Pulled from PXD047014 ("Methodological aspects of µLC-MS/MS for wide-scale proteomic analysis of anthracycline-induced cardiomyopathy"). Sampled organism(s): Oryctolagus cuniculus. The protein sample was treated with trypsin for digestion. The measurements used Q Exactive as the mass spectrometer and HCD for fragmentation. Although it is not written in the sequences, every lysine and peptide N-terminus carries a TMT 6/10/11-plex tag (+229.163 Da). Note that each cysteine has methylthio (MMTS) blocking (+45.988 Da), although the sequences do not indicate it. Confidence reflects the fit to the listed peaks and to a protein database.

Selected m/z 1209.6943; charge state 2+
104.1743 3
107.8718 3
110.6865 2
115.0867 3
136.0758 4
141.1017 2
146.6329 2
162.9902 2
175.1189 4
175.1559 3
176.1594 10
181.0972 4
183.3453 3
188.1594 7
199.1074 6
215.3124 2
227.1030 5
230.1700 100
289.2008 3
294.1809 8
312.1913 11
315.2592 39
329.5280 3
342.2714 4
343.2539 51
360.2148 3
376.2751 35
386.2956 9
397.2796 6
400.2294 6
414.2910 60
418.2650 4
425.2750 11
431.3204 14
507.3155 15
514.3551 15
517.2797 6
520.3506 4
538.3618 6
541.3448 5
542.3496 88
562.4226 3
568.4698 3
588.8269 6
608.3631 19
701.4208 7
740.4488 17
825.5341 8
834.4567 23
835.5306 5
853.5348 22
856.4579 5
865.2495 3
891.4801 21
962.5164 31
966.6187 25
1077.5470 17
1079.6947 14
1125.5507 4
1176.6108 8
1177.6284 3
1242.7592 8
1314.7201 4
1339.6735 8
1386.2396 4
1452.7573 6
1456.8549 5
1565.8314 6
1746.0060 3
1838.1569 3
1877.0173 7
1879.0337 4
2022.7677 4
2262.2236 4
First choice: IAQPTLLLYVDAGPETMK, probability 0.99
Mods: only the fixed ones | Formula: C105[13C]8H186N22[15N]2O31S | Error: +3.9 ppm | Matched intensity: 82% | Taxon: Oryctolagus cuniculus | Observed mass: 2417.374 Da | Residues whose order the peaks leave open: P4-T5, P14-E15
Peak labels: 376.2751 is y1, 507.3155 is y2, 608.3631 is y3, 834.4567 is y5, 891.4801 is y6, 962.5164 is y7, 1077.5470 is y8, 1176.6108 is y9, 1339.6735 is y10, 1452.7573 is y11, 1565.8314 is y12, 1877.0173 is y15, 343.2539 is b1, 414.2910 is b2, 542.3496 is b3, 740.4488 is b5, 853.5348 is b6, 966.6187 is b7, 1079.6947 is b8, 1242.7592 is b9, 1456.8549 is b11, 835.5306 is b6-H2O, 315.2592 is a1, 386.2956 is a2, 514.3551 is a3, 825.5341 is a6, 181.0972 is internal PT-H2O, 199.1074 is internal PT, 227.1030 is internal PE, 294.1809 is internal PTL-H2O, 312.1913 is internal PTL, 425.2750 is internal PTLL, 538.3618 is internal PTLLL, 701.4208 is internal PTLLLY, 136.0758 is Imm-Y, 230.1700 is whole tag